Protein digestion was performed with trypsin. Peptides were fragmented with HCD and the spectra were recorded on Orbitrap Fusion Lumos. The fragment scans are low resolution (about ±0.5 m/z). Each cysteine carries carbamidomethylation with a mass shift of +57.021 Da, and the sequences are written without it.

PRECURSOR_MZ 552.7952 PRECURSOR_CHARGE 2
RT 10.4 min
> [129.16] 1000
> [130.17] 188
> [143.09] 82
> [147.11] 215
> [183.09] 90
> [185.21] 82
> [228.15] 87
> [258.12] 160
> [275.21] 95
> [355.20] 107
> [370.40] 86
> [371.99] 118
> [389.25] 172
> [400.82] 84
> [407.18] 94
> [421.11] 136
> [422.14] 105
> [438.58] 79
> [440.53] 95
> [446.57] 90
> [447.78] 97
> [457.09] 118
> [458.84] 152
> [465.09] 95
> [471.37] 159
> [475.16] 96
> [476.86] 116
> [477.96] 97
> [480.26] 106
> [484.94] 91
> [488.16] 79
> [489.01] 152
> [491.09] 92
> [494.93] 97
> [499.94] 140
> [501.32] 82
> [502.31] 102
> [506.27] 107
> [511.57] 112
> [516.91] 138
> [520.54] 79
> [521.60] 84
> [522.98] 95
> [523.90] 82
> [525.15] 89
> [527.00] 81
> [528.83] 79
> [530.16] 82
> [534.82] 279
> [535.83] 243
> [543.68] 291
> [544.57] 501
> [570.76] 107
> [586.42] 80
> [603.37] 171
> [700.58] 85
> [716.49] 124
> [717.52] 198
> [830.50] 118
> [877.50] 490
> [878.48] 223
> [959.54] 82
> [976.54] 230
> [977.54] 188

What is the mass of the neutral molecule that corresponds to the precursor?
1103.576 Da, which is the difference m/z − 1.00728 multiplied by 2.

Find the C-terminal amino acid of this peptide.
Residue: lysine (K).

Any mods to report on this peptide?
No, there is none to report.

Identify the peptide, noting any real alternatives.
{"KVCNTINQK": "firm"}

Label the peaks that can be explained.
y1-H2O = 129.16, y1 = 147.11, b2 = 228.15, y2 = 275.21, y3 = 389.25, y8++ = 489.01, b4 or y4 = 502.31, y5-NH3 or b5-NH3 = 586.42, y5 or b5 = 603.37, b6 = 716.49, y6 = 717.52, b7 = 830.50, y7 = 877.50, y7 iso1 = 878.48, y8-NH3 = 959.54, y8 = 976.54

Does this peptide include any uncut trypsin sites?
1 in total, after K1.